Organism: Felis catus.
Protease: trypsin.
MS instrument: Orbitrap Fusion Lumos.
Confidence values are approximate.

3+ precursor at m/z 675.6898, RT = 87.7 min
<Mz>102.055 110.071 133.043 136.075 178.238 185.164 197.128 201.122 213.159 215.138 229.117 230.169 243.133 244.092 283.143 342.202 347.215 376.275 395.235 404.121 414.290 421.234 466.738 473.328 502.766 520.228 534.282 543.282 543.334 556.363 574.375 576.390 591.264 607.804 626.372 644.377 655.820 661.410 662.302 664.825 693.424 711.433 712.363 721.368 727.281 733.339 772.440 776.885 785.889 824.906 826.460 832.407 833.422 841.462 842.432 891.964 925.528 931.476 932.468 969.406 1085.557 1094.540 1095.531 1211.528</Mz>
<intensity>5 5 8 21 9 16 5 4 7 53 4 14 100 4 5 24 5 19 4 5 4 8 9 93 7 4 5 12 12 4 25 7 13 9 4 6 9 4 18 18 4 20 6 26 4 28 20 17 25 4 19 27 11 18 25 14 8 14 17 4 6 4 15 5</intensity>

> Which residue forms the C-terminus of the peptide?
K, lysine.

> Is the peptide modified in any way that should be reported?
Reportable modification: yes; carbamidomethylation on C9 and a TMT 6/10/11-plex tag on K15.

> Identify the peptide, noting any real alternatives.
LEVLELNEC[+57.0215]VDHTPK[+229.1629] (confidence 0.99)

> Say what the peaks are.
102.055 imm. E, 110.071 imm. H, 133.043 imm. C(cam), 185.164 internal VL-CO, 201.122 internal EV-CO, 213.159 internal VL, 215.138 a2, 229.117 internal EV, 230.169 intact tag, 243.133 b2, 244.092 internal NE, 342.202 b3, 347.215 y4-H2O++, 376.275 y1, 404.121 internal NEC[+57.0215], 473.328 y2, 534.282 y7-H2O++, 543.282 y7++, 556.363 y3-H2O, 574.375 y3, 607.804 y8++, 655.820 y9-H2O++, 664.825 y9++, 693.424 y4-H2O, 711.433 y4, 712.363 y10-H2O++, 721.368 y10++, 785.889 y11++, 826.460 y5, 833.422 y12-H2O++, 842.432 y12++, 891.964 y13++, 925.528 y6, 1085.557 y7